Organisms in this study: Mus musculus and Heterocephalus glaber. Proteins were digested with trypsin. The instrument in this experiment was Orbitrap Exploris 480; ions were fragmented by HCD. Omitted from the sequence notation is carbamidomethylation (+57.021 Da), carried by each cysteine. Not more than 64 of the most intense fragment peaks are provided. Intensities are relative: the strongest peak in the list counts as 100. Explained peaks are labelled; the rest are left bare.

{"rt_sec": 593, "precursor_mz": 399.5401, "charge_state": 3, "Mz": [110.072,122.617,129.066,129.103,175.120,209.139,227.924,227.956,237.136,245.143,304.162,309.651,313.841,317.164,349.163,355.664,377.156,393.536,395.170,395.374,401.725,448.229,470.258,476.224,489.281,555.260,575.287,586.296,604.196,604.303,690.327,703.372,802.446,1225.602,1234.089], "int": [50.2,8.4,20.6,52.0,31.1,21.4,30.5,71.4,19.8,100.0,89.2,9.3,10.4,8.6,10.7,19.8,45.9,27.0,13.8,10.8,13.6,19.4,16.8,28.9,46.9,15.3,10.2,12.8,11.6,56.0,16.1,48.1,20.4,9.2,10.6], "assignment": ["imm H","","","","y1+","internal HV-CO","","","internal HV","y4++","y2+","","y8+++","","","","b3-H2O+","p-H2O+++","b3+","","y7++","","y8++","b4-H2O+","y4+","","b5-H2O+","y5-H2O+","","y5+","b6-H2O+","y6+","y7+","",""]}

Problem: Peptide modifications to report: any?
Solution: No.

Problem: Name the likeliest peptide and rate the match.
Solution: EQHVVDGKER [0.99]